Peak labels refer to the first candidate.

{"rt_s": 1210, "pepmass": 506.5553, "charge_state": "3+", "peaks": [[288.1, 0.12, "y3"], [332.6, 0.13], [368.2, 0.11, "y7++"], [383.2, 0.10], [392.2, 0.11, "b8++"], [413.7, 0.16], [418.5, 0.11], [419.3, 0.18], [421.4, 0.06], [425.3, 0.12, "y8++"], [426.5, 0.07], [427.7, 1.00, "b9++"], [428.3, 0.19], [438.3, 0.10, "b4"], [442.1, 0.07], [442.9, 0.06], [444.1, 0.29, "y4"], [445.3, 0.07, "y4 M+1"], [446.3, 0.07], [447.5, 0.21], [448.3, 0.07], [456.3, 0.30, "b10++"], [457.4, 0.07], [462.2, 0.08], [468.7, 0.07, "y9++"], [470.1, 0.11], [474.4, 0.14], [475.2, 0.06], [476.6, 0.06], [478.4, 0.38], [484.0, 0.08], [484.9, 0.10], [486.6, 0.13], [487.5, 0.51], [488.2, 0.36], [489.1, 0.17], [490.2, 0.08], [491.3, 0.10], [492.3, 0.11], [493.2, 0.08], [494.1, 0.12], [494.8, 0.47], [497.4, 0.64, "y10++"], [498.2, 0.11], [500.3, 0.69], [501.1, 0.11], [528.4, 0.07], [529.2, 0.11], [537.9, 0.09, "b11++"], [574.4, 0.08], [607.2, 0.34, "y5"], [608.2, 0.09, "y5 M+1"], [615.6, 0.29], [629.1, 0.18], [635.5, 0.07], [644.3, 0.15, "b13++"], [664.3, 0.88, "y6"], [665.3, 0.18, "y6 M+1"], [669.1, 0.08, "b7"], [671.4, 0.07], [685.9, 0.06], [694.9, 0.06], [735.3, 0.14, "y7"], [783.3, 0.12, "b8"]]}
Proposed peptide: HGWGSGSNAGYRGPD
Confidence: high
Other contenders: none
Modified residues: none; Elemental formula: C64H88N22O22; Theoretical neutral mass: 1516.6444 Da; Error: -0.2 ppm; Share of listed intensity explained: 43%; Bond coverage: 10 of 14; Measured neutral mass: 1516.644 Da; Peptide ends: one end was not made by the enzyme; Residues whose order the peaks leave open: H1-G4, P14-D15

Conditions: Recorded for this sample: run type: standard; material: synthetic tryptic peptide pool. MS instrument: Orbitrap Fusion ETD | fragmentation: CID. Fragments were measured at unit resolution, so match them within 0.5 m/z. The peptides are synthetic standards.